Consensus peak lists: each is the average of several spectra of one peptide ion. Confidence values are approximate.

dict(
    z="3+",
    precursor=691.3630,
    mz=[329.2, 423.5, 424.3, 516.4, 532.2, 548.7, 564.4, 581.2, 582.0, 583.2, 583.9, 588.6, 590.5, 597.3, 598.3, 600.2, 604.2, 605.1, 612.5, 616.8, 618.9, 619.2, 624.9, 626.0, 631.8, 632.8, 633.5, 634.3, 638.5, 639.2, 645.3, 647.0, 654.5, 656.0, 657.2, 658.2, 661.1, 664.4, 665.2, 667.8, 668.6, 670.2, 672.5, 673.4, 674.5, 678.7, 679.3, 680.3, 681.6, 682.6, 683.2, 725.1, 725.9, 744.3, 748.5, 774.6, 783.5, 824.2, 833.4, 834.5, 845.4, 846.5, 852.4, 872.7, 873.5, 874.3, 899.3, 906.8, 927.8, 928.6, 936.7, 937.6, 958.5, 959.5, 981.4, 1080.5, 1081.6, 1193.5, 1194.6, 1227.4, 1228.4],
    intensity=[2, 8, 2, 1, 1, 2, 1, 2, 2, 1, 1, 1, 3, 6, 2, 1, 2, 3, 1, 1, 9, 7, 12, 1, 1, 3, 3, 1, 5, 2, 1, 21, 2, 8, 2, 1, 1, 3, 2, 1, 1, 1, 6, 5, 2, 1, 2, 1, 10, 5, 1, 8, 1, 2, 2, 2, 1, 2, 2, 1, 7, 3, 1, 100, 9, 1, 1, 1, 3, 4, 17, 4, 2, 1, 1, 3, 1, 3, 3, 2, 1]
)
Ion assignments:
| m/z | ion |
|---|---|
| 845.4 | y8 |
| 423.5 | y8^2 |
| 681.6 | y12^2 |
| 725.1 | y13^2 |
| 872.7 | y16^2 |
| 936.7 | y17^2 |
| 624.9 | y17^3 |
| 928.6 | b9 |
| 618.9 | y17-18^3 |
| 846.5 | y8+i |
Top candidate: SLQPVVSC[Carbamidomethyl]GWLPPPVNGHK
Reliability: high
Modifications: carbamidomethylation on C8
Explained intensity: 51%
Cleavages seen: 6 of 18
Order not shown by the fragments: S1-L2, P4-V6, C8-G9, W10-L11, P12-K19

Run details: This one is from Rattus norvegicus. Fragmentation mode: CID. MS2 resolution: low (0.5 m/z tolerance).